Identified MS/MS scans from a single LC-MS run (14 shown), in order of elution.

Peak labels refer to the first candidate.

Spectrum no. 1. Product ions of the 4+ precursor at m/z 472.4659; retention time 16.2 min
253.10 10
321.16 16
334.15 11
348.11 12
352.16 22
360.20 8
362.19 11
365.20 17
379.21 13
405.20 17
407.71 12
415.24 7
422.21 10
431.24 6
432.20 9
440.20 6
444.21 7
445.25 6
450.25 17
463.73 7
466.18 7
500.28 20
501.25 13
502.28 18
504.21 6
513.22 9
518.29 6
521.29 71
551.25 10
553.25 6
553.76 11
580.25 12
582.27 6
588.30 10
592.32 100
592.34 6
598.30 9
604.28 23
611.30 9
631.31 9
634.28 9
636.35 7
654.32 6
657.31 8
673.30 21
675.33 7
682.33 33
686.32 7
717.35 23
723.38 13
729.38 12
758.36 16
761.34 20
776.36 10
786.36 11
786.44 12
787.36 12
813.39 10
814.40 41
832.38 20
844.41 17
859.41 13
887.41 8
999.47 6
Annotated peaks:
ion	m/z
y_2 +C(pam)K	321.16
y_3 +T	422.21
y_4 +E	551.25
y_6 +PQ	776.36
y_8 2+ +C(pam)R	553.76
y_9 2+ +T	604.28
y_11 2+ +GV	682.33
y_6-H2O	758.36
Putative peptide: DPC(pam)HGVTC(pam)RPQETC(pam)K (confidence 0.90)
Precursor error: +5.9 ppm | From protein: IgGFc-binding protein (FCGBP, Q9Y6R7) | Order taken from the database: D1-H4, G5-V6, C8-R9, P10-Q11, C14-K15

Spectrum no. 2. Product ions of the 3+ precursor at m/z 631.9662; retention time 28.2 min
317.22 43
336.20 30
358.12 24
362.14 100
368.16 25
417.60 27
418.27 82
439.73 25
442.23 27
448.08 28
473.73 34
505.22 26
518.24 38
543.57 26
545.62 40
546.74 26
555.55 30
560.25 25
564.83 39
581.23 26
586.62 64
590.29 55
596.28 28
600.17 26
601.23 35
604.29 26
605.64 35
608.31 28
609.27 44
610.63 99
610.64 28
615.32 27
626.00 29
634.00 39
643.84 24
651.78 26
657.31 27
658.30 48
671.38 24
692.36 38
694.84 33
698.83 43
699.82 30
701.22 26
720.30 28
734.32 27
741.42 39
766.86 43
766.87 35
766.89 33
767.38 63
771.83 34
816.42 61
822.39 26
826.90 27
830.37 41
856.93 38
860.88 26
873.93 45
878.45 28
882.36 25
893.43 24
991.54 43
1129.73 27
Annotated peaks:
ion	m/z
y_3 +VAK	317.22
y_4 +T	418.27
y_6 +WH	741.42
y_7 +H	878.45
y_7 2+	439.73
y_8 +L	991.54
y_10 2+ +TH	615.32
y_12 2+ +C(pam)E	766.87
y_13 2+ +V	816.42
y_14 2+ +D	873.93
b_3 +M(ox)DV	362.14
b_5-CH4SO	601.23
prec-CH4SO 3+	610.63
ETH internal	368.16
y_12 2+ isotope	767.38
Putative peptide: M(ox)DVC(pam)ETHLHWHTVAK (confidence 0.99)
Precursor error: +5.6 ppm | From protein: Amyloid-beta precursor protein (APP, P05067) | Order taken from the database: C4-E5, T6-H7, W10-H11, V13-K15

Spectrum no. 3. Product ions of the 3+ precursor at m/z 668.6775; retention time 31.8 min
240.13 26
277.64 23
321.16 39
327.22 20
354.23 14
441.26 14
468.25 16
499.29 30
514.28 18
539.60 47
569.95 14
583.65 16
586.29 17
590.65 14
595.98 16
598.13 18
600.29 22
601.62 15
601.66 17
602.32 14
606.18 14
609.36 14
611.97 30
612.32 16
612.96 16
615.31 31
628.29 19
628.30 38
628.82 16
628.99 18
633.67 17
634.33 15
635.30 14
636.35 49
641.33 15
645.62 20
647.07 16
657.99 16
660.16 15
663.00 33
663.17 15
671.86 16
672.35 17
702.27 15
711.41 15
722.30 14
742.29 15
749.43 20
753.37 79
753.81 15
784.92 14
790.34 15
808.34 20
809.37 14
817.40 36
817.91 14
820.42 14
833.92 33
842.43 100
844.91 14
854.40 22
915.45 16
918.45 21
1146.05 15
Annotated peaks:
ion	m/z
y_2 +C(pam)K	321.16
y_7	808.34
y_11 2+	628.30
y_13 2+ +HI	753.37
y_14 2+ +Q	817.40
y_16 3+ +SL	611.97
b_5	499.29
b_6 +H	636.35
b_7 +I	749.43
b_15 2+	784.92
b_16 2+ +D	842.43
y_7-H2O	790.34
b_3-H2O	240.13
b_16-NH3 2+	833.92
prec-NH3 3+	663.00
IGR internal	327.22
Putative peptide: GLSLQHIGRPHSGIDDC(pam)K (confidence 0.90)
Precursor error: +5.0 ppm | From protein: ERI1 exoribonuclease 3 (ERI3, O43414) | Order taken from the database: G1-L2, S3-L4, G8-H11, S12-D15, C17-K18

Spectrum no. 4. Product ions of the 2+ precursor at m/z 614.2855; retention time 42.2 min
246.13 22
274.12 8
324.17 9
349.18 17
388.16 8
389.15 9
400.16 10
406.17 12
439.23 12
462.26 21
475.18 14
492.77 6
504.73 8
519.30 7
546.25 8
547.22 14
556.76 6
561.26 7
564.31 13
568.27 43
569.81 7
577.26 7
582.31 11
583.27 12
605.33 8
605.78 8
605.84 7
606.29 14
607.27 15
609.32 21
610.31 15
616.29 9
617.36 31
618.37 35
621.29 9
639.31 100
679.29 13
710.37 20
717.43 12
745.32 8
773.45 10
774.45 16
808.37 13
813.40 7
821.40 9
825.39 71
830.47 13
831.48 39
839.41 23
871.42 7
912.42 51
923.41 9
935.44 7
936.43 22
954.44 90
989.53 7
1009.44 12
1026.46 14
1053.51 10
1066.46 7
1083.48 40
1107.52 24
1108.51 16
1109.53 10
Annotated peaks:
ion	m/z
y_4	462.26
y_5 +F	609.32
y_6 +T	710.37
y_7 +E	839.41
y_8 +D	954.44
y_9 +V	1053.51
b_2 +C(pam)V	274.12
b_3 +D	389.15
y_7-H2O	821.40
y_8-H2O	936.43
a_2	246.13
Putative peptide: C(pam)VDETFLDSK (confidence 0.99)
Precursor error: +6.1 ppm | From protein: Integrin beta-8 (ITGB8, P26012) | Order taken from the database: L7-K10

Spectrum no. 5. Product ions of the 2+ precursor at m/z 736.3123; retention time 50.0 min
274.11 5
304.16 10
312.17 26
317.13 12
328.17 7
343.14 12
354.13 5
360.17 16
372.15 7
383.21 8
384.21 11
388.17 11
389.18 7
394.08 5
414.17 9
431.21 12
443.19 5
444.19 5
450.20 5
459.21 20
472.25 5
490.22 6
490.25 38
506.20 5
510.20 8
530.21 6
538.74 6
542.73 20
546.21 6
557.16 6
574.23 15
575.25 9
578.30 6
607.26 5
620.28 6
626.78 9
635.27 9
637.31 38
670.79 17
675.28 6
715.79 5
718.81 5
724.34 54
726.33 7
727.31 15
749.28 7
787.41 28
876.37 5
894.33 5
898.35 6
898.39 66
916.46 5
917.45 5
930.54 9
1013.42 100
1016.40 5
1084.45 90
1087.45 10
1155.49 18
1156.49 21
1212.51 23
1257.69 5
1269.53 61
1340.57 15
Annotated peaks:
ion	m/z
y_2 +ER	304.16
y_3 +W	490.25
y_4 +F	637.31
y_5 +S	724.34
y_6 +C(pam)	898.39
y_7 +D	1013.42
y_8 +A	1084.45
y_8 2+	542.73
y_9 +A	1155.49
y_10 +G	1212.51
y_11 +G	1269.53
y_11 2+	635.27
y_12 +A	1340.57
y_12 2+	670.79
b_4	317.13
b_5 +A	388.17
b_6 +A	459.21
b_7 +D	574.23
y_4-NH3	620.28
a_5	360.17
a_6	431.21
prec-H2O 2+	727.31
Putative peptide: MAGGAADC(pam)SFWER (confidence 0.99)
Precursor error: +5.5 ppm | From protein: Proteasome subunit beta type-5 (PSMB5, P28074) | Order taken from the database: E12-R13

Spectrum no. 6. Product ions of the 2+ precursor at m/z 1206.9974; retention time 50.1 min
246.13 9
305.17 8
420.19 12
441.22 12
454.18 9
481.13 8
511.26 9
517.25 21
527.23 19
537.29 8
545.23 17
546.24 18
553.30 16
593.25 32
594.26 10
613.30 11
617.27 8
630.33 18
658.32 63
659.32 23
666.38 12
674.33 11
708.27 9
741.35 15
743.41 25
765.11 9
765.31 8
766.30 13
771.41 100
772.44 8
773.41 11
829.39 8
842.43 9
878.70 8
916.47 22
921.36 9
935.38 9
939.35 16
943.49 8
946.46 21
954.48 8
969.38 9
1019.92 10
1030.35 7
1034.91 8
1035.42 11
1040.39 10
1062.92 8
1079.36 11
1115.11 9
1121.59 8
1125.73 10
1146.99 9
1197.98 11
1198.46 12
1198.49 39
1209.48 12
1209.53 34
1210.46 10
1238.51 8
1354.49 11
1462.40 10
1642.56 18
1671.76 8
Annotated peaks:
ion	m/z
y_5	593.25
y_6 +D	708.27
y_7 +G	765.31
y_8 +C(pam)	939.35
y_12	1354.49
y_14 +C(pam)N	1642.56
y_18 2+	1034.91
b_5	545.23
b_6 +L	658.32
b_7 +L	771.41
y_8-H2O	921.36
b_5-H2O	527.23
a_2	246.13
a_5	517.25
a_7	743.41
prec-H2O 2+	1197.98
prec-NH3 2+	1198.49
y_18 2+ isotope	1035.42
Putative peptide: C(pam)VAEALLC(pam)NGQDDC(pam)GDSSDER (confidence 0.90)
Precursor error: +7.2 ppm | From protein: Prolow-density lipoprotein receptor-related protein 1 (LRP1, Q07954) | Order taken from the database: C1-A3, E4-A5, C8-N9, G10-D13, S17-R21

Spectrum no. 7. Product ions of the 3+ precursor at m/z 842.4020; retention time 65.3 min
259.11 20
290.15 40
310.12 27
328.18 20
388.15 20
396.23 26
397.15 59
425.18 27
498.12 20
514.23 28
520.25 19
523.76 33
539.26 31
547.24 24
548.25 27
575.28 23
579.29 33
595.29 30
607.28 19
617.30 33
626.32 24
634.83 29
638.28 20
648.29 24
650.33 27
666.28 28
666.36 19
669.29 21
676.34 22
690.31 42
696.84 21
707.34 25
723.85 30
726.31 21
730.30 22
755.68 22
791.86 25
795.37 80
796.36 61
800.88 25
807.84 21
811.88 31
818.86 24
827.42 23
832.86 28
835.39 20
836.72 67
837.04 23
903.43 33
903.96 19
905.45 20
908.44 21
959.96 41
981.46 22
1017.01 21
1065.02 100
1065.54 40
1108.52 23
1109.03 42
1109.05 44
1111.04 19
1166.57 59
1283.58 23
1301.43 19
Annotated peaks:
ion	m/z
y_2 +DR	290.15
y_5 +AAD	547.24
y_6 +T	648.29
y_7 +F	795.37
y_8 +I	908.44
y_11 2+ +STH	617.30
y_13 2+ +VN	723.85
y_17 2+	959.96
y_19 2+ +PI	1065.02
b_3 +GHD	310.12
b_4 +S	397.15
b_6 +PI	607.28
b_9 +NAI	905.45
b_13 2+	690.31
y_3-NH3	388.15
b_18-NH3 2+	981.46
prec-NH3 3+	836.72
Putative peptide: GHDSPINAIC(pam)VNSTHIFTAADDR (confidence 0.99)
Precursor error: +3.0 ppm | From protein: Kinesin-like protein KIF21A (KIF21A, Q7Z4S6) | Order taken from the database: G1-D3, P5-I6, N7-I9, V11-N12, T14-H15, A19-D21, D22-R23

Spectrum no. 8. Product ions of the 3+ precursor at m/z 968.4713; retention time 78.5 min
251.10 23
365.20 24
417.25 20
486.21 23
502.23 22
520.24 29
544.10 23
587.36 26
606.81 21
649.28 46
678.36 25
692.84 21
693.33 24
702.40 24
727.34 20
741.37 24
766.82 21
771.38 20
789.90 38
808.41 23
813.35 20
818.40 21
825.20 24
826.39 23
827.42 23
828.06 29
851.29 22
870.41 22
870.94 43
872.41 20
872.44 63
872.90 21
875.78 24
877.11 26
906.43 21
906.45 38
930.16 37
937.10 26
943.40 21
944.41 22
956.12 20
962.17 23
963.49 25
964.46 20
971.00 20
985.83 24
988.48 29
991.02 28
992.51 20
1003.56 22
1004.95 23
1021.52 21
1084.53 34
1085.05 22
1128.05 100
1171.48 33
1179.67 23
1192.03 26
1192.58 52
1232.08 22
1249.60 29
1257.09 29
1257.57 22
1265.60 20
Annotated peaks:
ion	m/z
y_3 +LER	417.25
y_5 +AV	587.36
y_14 2+	827.42
y_15 2+ +S	870.94
y_16 2+ +A	906.45
y_19 2+ +ENI	1084.53
y_20 2+ +S	1128.05
y_21 2+ +E	1192.58
b_4	520.24
b_5 +E	649.28
y_12-H2O 2+	693.33
y_14-H2O 2+	818.40
b_4-H2O	502.23
a_2	251.10
Putative peptide: DYIQESENIASLHNQITAC(pam)DAVLER (confidence 0.90)
Precursor error: +5.3 ppm | From protein: Vacuolar protein sorting-associated protein 52 homolog (VPS52, Q8N1B4) | Order taken from the database: D1-Q4, E7-I9, L12-D20, A21-V22, L23-R25

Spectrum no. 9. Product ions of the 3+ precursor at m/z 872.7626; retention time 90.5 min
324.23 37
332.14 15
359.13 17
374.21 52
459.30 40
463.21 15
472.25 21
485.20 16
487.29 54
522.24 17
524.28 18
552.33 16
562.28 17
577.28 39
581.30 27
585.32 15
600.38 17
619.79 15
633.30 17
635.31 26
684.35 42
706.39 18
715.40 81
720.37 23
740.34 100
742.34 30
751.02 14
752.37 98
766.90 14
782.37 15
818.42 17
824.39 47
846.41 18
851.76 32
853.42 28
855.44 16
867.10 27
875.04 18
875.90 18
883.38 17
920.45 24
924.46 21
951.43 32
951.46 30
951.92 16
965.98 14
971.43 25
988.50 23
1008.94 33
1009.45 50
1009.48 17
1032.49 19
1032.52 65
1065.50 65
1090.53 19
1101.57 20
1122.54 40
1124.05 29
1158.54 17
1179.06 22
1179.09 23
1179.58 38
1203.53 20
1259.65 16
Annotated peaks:
ion	m/z
y_4	581.30
y_6 +NE	824.39
y_7 +M(ox)	971.43
y_16 2+	951.43
y_17 2+ +D	1008.94
y_18 2+ +I	1065.50
b_3 +YPL	374.21
b_4 +I	487.29
b_5 +I	600.38
b_6 +D	715.40
prec-NH3 3+	867.10
PLI internal	324.23
FIM(ox)N internal	522.24
PLIID internal	552.33
Putative peptide: YPLIIDPSGQATEFIM(ox)NEYKDR (confidence 0.90)
Precursor error: +3.1 ppm | From protein: Cytoplasmic dynein 1 heavy chain 1 (DYNC1H1, Q14204) | Order taken from the database: Y1-L3, P7-I15, N17-E18, Y19-R22

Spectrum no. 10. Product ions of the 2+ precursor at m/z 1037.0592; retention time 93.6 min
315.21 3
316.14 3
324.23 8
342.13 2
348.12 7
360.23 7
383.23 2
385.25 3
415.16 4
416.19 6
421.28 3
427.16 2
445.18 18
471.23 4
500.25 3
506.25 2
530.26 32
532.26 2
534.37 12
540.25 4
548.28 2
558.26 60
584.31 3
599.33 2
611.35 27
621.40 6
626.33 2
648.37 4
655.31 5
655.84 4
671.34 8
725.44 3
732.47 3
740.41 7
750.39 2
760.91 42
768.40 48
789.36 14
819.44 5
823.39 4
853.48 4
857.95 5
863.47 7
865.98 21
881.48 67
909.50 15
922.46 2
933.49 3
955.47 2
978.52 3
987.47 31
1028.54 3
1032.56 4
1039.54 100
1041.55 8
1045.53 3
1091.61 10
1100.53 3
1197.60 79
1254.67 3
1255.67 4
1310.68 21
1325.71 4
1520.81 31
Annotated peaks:
ion	m/z
y_3 +PLR	385.25
y_5 +PE	611.35
y_9	1041.55
y_11 +NV	1254.67
y_12 +A	1325.71
b_3 +VLF	360.23
b_7	819.44
b_8 +N	933.49
b_9 +V	1032.56
y_16-NH3 2+	922.46
y_17-H2O 2+	978.52
prec-NH3 2+	1028.54
y_11 isotope	1255.67
Putative peptide: VLFIC(pam)TANVTDTIPEPLR (confidence 0.90)
Precursor error: +3.0 ppm | From protein: Lon protease homolog, mitochondrial (LONP1, P36776) | Order taken from the database: V1-F3, I4-T6, T10-I13, P14-E15, P16-R18

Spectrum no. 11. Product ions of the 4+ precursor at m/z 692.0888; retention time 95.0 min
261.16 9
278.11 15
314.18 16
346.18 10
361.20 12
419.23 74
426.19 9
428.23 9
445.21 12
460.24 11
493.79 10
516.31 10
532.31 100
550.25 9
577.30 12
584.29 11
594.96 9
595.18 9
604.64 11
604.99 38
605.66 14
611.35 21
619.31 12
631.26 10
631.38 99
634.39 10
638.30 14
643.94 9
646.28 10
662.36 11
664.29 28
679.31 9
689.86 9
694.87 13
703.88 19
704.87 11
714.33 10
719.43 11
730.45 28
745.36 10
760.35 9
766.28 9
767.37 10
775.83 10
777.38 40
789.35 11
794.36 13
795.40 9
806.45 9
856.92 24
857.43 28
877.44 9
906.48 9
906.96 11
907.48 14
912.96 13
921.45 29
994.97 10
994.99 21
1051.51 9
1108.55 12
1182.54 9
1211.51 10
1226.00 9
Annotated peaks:
ion	m/z
y_4	419.23
y_5 +I	532.31
y_6 +V	631.38
y_7 +V	730.45
y_12 2+	611.35
y_16 2+	856.92
y_17 2+ +E	921.45
y_18 2+ +F	994.99
y_20 2+ +NI	1108.55
b_5	550.25
b_6 +N	664.29
b_7 +I	777.38
y_3-H2O	314.18
y_13-NH3 2+	689.86
b_6-H2O	646.28
b_7-NH3	760.35
IF internal	261.16
YN internal	278.11
y_16 2+ isotope	857.43
Putative peptide: SAVEYNIFEGMEC(pam)HGSPLVVISQGK (confidence 0.90)
Precursor error: +2.2 ppm | From protein: Dihydropyrimidinase-related protein 1 (CRMP1, Q14194) | Order taken from the database: S1-Y5, G10-C13, H14-L18, S22-K25

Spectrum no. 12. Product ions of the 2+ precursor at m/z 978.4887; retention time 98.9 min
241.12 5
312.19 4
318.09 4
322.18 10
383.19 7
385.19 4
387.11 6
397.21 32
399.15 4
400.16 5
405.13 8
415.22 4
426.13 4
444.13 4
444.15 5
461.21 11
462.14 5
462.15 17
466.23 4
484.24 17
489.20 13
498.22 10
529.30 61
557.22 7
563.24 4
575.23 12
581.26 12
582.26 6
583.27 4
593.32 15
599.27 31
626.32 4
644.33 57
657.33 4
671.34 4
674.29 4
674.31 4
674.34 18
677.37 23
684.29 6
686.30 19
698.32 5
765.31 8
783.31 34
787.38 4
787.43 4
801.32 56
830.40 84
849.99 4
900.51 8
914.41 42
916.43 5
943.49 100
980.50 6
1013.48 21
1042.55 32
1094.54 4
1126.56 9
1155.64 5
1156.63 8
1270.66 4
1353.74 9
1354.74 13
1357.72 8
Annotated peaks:
ion	m/z
y_8	943.49
y_12	1353.74
y_12 2+	677.37
b_6	674.31
b_8 +EL	916.43
b_9 +P	1013.48
b_10 +L	1126.56
y_12 isotope	1354.74
Putative peptide: NRSC(pam)AAELPLVPC(pam)NQAK (confidence 0.85)
Precursor error: -4.5 ppm | From protein: Calcium homeostasis modulator protein 6 (CALHM6, Q5R3K3) | Order taken from the database: N1-A5, E7-L8, V11-K17

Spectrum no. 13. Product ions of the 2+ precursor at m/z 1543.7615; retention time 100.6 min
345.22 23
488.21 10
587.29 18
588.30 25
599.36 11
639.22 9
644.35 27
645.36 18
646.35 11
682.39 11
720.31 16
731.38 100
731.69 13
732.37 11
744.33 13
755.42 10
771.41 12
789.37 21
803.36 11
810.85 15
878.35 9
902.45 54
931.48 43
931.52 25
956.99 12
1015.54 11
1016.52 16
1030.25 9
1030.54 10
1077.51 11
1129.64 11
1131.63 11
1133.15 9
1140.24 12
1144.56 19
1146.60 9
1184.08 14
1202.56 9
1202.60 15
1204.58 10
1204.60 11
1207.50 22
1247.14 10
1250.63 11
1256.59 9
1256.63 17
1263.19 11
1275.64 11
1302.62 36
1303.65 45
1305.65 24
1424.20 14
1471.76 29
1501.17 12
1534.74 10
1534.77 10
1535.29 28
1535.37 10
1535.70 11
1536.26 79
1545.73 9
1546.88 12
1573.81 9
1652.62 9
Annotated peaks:
ion	m/z
y_3 +AVR	345.22
y_6 +GNQ	644.35
y_7 +S	731.38
y_9 +SL	931.48
y_11 +VV	1129.64
y_14 +PAC(pam)	1471.76
y_24 2+	1250.63
b_5	488.21
b_6 +V	587.29
b_8 +MA	789.37
b_9 +L	902.45
b_10 +L	1015.54
b_11 +E	1144.56
b_13 +GT	1302.62
prec-H2O 2+	1534.77
prec-NH3 2+	1535.29
Putative peptide: MGVEAVMALLEGTPDTPAC(pam)VVSLSGNQAVR (confidence 0.90)
Precursor error: -5.2 ppm | From protein: ATP-dependent 6-phosphofructokinase, muscle type (PFKM, P08237) | Order taken from the database: M1-A5, M7-A8, G12-T13, P14-T16, P17-C19, S22-L23, G25-Q27, A28-R30

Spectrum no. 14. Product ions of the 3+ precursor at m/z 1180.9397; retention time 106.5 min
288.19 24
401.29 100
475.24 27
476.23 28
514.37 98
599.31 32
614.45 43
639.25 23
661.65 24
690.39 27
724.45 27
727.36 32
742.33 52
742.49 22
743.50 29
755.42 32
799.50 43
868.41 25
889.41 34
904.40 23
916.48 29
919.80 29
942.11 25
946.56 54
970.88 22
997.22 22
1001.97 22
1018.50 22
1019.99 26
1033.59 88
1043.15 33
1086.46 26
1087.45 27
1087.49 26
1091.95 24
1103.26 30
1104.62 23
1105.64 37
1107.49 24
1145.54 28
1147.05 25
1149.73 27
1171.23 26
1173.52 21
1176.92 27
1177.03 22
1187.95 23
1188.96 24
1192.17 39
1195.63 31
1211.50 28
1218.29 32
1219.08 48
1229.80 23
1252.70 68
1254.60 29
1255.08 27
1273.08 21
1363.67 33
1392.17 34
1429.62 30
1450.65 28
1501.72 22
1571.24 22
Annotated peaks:
ion	m/z
y_3 +LIR	401.29
y_4 +I	514.37
y_6 +EV	742.49
y_7 +G	799.50
y_8 +F	946.56
y_9 +S	1033.59
y_10 +A	1104.62
y_12 2+ +QF	690.39
b_7	742.33
b_8 +F	889.41
b_13	1450.65
Putative peptide: SSLPENNFFDDALIDELLQQFASFGEVILIR (confidence 0.90)
Precursor error: +4.2 ppm | From protein: Synaptojanin-1 (SYNJ1, O43426) | Order taken from the database: S1-N7, F9-L13, I14-Q19, Q20-F21, E26-V27, L29-R31

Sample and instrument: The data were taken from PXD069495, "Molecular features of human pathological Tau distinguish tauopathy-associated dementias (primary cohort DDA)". The origin of the sample is Homo sapiens. Sample details: material: cerebral cortex; clinical group: chronic traumatic encephalopathy; extract: sarkosyl-insoluble fraction. Digestion was done with trypsin. Instrument used: timsTOF Pro.